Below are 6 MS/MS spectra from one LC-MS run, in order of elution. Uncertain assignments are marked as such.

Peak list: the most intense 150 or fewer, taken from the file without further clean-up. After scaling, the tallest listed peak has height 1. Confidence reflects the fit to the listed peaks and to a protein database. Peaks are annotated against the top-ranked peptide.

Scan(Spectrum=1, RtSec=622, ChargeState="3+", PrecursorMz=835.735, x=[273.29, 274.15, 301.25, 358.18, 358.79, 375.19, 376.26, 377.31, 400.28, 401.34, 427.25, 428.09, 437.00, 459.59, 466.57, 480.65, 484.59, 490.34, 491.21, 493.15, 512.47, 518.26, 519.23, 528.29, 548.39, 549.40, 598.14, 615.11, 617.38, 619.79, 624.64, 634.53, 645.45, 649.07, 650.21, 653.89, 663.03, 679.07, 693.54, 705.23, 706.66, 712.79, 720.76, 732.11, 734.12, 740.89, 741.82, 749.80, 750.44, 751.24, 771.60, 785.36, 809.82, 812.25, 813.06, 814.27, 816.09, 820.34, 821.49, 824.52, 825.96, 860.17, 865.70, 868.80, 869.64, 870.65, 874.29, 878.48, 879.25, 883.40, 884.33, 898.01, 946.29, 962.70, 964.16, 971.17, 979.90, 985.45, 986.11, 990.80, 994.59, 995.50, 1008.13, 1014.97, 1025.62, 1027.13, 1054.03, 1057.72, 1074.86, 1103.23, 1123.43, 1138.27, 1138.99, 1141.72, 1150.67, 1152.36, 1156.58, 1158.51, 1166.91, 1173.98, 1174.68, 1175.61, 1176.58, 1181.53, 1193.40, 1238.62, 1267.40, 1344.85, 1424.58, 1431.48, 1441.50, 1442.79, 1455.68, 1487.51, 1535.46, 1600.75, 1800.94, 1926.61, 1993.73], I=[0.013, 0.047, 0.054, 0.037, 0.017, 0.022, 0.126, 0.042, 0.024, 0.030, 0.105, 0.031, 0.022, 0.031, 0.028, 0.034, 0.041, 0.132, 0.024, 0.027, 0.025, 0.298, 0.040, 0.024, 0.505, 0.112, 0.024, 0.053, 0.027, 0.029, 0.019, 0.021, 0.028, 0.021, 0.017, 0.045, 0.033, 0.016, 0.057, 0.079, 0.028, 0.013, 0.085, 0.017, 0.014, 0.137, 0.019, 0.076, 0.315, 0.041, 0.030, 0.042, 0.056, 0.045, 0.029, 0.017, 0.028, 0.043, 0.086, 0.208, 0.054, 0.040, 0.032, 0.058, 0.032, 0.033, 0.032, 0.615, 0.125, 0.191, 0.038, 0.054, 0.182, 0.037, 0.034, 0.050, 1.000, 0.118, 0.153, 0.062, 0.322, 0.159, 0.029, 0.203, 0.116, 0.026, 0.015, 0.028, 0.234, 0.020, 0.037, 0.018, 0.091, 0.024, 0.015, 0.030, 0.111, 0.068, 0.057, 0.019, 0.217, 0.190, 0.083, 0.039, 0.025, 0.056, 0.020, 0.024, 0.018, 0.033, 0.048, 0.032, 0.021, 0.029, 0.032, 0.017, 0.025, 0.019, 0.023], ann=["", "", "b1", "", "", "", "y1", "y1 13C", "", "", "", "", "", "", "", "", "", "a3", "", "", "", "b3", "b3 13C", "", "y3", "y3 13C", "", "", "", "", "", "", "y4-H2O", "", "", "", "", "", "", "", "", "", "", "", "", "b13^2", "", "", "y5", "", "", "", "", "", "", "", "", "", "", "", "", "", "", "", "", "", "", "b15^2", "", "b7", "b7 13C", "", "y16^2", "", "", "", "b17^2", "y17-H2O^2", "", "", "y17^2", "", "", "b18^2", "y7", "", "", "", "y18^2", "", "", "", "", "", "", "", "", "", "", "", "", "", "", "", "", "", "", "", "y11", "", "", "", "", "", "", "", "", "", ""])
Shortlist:
- [+229.1629]-AGC[+57.0215]PPGNPTAGRN[+0.9840]C[+57.0215]DSDATK[+229.1629], probability 0.98
Measured neutral mass: 2504.183 Da; Order not shown by the fragments: P5-N7, P8-T9, A10-N13, C14-D15, S16-D17

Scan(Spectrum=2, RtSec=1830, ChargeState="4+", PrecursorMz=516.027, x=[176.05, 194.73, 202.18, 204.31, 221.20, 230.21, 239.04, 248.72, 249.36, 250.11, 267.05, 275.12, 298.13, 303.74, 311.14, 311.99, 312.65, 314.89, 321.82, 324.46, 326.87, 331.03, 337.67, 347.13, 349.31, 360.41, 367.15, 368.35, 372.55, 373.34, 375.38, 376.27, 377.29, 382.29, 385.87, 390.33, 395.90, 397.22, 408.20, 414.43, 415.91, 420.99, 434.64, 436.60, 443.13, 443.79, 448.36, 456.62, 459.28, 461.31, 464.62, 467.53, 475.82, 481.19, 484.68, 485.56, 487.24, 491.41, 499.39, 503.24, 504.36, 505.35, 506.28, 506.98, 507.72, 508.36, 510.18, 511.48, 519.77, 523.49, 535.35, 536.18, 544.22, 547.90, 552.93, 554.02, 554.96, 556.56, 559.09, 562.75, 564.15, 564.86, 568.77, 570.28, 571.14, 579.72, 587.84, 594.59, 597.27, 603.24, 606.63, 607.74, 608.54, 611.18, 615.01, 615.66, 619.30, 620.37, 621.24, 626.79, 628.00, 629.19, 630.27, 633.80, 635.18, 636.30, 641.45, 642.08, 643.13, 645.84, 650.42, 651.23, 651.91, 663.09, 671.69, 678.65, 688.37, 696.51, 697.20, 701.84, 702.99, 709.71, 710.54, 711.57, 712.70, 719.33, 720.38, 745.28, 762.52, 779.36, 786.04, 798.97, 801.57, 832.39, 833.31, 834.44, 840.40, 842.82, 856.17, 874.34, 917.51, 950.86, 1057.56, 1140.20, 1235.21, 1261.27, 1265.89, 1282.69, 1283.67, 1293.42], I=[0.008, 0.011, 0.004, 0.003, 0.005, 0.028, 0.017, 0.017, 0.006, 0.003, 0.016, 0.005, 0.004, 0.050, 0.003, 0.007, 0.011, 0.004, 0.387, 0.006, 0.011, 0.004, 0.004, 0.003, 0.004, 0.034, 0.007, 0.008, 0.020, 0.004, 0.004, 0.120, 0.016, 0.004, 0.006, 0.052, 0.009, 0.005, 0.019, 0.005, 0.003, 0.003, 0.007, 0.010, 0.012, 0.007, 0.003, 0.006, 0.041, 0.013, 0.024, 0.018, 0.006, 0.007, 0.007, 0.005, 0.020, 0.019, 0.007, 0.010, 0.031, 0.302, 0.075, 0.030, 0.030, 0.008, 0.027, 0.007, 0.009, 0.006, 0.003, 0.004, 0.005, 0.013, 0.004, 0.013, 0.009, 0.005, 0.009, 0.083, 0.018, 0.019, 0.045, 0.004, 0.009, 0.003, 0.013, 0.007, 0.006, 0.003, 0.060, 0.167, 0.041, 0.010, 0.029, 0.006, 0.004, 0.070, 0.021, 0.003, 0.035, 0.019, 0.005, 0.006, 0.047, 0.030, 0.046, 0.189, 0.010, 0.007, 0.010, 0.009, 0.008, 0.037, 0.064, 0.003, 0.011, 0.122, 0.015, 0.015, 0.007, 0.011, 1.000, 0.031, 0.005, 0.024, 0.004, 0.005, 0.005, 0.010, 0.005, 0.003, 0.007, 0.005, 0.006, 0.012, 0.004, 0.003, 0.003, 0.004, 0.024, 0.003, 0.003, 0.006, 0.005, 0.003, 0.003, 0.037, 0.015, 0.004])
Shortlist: unknown
Measured neutral mass: 2060.079 Da

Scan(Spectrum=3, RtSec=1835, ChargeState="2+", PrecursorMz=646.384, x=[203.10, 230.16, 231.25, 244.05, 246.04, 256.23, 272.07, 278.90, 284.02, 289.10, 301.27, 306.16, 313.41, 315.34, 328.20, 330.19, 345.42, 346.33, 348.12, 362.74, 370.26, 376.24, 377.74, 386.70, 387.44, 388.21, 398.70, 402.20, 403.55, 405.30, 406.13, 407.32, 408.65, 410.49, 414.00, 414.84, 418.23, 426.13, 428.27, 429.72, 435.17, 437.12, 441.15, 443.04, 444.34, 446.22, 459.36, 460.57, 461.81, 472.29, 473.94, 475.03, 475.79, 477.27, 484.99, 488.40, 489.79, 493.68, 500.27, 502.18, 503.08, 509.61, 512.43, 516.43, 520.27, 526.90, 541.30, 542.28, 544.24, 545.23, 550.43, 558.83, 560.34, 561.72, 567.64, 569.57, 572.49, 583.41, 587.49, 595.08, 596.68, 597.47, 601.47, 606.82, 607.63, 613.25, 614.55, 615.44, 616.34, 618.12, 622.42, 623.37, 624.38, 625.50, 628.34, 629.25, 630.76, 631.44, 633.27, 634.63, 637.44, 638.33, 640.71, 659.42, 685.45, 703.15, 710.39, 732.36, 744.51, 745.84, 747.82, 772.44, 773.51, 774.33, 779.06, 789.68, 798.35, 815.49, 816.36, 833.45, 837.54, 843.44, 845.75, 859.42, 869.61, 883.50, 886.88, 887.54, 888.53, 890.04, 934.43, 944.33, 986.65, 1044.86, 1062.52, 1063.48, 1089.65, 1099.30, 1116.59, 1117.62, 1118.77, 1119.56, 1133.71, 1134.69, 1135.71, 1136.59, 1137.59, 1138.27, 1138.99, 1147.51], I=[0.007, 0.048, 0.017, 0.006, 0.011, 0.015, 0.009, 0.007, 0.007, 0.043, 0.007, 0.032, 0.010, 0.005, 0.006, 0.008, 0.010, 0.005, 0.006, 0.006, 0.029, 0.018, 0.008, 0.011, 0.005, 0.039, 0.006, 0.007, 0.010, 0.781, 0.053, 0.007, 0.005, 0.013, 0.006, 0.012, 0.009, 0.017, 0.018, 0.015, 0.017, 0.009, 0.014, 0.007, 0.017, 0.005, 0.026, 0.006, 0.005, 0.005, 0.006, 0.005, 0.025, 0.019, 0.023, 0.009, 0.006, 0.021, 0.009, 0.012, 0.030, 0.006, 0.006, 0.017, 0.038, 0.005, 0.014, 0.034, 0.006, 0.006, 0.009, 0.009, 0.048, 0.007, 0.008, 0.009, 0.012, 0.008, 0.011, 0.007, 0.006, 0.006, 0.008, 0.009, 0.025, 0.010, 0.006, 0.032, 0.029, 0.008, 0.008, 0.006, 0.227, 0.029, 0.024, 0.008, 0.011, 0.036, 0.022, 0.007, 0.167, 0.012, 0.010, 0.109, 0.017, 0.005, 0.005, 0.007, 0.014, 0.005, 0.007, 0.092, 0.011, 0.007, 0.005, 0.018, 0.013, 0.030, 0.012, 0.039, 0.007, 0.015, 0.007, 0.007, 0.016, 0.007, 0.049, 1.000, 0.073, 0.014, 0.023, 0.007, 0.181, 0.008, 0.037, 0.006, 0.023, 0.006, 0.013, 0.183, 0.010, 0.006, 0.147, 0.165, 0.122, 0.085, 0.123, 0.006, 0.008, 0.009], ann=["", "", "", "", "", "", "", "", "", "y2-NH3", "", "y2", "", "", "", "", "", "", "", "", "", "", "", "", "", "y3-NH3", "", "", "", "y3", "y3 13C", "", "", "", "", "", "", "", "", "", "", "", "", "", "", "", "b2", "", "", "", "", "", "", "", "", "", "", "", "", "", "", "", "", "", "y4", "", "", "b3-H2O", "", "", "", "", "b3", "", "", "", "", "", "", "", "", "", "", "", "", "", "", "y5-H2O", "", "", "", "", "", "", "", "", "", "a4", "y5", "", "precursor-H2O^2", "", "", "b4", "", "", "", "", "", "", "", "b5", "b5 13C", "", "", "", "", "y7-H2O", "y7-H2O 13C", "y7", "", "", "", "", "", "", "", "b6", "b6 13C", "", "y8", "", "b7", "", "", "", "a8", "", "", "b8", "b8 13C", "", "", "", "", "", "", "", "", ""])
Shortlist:
- K[+229.1629]TTVLDVMR, probability 0.95
Measured neutral mass: 1290.753 Da; Order not shown by the fragments: none

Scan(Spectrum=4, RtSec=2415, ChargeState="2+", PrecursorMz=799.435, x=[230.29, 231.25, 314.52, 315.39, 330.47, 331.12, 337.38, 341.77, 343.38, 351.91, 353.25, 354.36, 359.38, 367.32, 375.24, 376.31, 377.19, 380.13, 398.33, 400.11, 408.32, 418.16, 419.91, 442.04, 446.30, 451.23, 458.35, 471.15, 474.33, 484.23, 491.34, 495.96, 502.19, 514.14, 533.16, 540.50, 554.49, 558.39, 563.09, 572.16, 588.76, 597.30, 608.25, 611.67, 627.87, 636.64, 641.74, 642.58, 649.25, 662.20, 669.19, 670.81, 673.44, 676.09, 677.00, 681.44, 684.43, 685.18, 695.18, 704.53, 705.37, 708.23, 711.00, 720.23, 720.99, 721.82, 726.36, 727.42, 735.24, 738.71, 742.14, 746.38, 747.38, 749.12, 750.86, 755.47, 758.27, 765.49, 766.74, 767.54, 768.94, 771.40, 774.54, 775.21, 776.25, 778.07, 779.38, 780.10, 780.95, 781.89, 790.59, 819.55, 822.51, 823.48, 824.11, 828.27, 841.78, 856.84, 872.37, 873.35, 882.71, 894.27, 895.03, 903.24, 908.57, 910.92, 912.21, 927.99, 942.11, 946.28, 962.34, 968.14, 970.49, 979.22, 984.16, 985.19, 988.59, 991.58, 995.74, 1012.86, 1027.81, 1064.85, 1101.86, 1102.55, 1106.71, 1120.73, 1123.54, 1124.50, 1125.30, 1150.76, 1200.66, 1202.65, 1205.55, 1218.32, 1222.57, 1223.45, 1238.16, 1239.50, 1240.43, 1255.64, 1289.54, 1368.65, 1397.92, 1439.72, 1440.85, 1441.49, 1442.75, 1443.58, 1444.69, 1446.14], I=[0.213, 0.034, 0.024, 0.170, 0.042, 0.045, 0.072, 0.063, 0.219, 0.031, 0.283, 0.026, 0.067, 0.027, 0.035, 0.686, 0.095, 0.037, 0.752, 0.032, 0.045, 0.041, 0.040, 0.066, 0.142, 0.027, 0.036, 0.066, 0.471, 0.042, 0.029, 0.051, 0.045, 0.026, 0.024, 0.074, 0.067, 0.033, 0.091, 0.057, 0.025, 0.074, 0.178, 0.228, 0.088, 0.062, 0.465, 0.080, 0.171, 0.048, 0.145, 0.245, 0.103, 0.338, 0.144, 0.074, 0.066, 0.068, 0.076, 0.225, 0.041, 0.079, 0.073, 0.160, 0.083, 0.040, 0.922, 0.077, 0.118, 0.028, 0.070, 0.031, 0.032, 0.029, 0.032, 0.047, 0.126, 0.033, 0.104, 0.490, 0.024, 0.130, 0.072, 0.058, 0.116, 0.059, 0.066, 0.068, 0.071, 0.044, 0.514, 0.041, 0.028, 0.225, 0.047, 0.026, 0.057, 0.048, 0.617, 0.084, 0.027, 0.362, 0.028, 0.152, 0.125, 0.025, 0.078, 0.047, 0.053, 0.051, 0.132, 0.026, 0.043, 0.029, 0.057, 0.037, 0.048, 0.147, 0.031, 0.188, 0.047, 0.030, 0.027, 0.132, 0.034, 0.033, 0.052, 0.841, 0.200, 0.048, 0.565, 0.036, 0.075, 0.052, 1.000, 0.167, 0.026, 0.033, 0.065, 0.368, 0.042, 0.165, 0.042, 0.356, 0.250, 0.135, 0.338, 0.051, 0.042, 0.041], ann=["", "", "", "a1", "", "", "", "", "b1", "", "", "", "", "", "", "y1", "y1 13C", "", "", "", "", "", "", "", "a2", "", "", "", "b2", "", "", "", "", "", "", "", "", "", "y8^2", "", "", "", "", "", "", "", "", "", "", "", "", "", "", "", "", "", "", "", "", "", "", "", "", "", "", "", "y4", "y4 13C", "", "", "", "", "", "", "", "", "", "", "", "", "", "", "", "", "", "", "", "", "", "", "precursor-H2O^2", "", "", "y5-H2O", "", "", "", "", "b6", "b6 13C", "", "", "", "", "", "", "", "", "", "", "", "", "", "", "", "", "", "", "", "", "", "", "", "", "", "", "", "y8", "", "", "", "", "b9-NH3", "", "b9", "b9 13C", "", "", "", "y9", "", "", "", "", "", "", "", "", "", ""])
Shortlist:
- [+229.1629]-LMPVSDVNDK[+229.1629] and a sodium ion in place of a proton (+21.982 Da), position not fixed by the fragments, probability 0.90
Measured neutral mass: 1596.855 Da

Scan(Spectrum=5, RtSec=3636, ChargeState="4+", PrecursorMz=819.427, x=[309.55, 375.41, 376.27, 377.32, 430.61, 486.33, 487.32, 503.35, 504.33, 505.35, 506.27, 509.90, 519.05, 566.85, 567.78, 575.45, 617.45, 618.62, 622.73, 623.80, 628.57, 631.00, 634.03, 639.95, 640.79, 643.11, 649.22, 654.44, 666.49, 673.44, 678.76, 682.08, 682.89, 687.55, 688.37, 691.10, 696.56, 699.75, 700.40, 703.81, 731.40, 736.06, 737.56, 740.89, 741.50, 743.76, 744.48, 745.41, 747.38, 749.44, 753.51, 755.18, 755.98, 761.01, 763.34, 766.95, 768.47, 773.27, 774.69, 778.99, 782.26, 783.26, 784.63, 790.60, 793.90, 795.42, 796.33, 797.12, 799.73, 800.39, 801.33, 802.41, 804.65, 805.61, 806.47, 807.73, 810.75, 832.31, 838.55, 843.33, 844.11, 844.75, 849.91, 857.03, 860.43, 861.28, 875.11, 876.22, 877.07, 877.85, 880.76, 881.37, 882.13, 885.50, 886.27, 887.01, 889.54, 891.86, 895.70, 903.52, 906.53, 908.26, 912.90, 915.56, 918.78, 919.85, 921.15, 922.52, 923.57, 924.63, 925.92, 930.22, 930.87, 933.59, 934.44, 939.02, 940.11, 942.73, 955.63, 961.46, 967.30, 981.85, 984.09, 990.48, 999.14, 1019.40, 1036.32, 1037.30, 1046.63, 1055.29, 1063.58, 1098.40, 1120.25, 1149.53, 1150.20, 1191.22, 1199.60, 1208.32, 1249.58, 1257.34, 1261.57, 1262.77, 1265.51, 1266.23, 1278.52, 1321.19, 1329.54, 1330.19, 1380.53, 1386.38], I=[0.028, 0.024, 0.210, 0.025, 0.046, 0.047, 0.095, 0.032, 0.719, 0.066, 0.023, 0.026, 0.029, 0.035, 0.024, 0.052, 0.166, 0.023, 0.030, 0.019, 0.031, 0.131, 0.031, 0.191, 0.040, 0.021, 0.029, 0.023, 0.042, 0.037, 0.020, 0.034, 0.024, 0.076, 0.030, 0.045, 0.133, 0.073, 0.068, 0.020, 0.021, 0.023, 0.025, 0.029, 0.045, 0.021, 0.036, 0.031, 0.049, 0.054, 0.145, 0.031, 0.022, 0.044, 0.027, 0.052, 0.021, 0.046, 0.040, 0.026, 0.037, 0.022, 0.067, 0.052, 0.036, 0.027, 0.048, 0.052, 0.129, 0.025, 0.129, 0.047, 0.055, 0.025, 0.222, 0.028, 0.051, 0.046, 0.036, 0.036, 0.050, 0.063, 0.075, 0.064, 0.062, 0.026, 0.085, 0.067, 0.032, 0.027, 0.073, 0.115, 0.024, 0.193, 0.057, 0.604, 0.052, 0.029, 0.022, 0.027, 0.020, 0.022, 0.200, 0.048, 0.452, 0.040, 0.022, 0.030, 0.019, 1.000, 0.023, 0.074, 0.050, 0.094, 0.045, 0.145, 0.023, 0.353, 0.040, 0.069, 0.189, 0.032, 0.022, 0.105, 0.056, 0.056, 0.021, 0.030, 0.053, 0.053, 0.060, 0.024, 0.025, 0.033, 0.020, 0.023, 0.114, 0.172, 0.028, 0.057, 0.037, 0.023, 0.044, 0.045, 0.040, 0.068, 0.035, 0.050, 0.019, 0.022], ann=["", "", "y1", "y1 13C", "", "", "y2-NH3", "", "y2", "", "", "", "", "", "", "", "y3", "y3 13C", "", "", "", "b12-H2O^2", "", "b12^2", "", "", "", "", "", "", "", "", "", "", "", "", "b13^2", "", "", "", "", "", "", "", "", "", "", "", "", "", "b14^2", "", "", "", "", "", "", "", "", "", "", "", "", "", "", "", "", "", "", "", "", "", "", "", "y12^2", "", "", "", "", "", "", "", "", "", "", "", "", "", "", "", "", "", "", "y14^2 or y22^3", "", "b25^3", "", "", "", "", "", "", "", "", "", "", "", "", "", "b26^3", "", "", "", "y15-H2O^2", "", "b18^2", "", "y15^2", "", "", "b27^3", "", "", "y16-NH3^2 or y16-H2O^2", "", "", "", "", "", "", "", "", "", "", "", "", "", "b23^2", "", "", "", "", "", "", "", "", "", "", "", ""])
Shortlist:
- QGSLHVGDEILEINGTNVTNHSVDQLQK[+229.1629], probability 0.99
Measured neutral mass: 3273.679 Da; Order not shown by the fragments: Q1-E12, G15-T16, N17-V18, T19-V23, D24-Q25

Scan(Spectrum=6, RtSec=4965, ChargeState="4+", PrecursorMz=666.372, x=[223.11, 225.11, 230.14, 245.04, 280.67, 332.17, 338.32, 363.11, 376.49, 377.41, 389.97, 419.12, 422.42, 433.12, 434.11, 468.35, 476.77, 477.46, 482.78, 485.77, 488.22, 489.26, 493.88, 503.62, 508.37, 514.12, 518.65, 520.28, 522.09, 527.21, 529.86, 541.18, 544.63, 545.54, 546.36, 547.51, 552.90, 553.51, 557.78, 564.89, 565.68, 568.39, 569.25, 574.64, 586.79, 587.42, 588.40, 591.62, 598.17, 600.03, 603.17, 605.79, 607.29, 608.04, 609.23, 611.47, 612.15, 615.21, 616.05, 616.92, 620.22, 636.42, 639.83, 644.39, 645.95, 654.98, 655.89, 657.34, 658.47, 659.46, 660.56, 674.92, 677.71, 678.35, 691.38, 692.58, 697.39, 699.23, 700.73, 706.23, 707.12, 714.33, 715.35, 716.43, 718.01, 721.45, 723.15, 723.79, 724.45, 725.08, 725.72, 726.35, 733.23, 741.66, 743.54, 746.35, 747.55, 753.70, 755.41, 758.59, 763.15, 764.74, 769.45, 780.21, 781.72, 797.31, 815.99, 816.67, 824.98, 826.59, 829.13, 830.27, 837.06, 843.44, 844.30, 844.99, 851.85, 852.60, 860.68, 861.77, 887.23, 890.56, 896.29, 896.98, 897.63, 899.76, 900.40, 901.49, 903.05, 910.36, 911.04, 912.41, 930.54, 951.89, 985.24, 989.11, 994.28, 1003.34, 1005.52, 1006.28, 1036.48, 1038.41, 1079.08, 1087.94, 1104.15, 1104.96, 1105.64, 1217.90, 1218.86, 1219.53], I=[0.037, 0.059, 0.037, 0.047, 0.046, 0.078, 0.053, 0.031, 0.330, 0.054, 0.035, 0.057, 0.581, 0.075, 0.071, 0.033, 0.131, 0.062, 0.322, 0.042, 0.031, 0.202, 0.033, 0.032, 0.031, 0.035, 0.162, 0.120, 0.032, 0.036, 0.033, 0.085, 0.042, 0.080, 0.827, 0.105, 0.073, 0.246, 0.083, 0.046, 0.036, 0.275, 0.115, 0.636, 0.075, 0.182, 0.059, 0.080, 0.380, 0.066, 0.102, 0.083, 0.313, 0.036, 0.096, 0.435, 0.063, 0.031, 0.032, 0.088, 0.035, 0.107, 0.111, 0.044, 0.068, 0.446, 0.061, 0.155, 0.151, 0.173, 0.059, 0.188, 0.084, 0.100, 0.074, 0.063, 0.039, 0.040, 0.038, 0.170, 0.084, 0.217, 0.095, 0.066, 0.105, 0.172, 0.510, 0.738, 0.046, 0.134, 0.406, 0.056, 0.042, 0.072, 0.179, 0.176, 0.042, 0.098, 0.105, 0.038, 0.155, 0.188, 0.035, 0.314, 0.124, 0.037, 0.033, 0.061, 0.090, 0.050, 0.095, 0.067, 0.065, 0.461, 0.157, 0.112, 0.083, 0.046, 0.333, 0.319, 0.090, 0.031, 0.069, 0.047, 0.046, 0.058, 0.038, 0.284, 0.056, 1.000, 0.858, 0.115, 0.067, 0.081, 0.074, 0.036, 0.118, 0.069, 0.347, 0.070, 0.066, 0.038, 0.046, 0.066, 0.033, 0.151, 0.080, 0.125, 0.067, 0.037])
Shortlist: none found
Measured neutral mass: 2661.459 Da

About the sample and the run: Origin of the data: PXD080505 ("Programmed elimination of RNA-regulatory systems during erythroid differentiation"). The study covers Homo sapiens and Mus musculus. Experimental condition: material: sorted blood reticulocytes; method: TMT multiplexed, SPS-MS3 with FAIMS; fraction: BPRP fraction 08. Digestion was done with trypsin. How were the ions fragmented? By CID. Fragment tolerance: 0.5 m/z.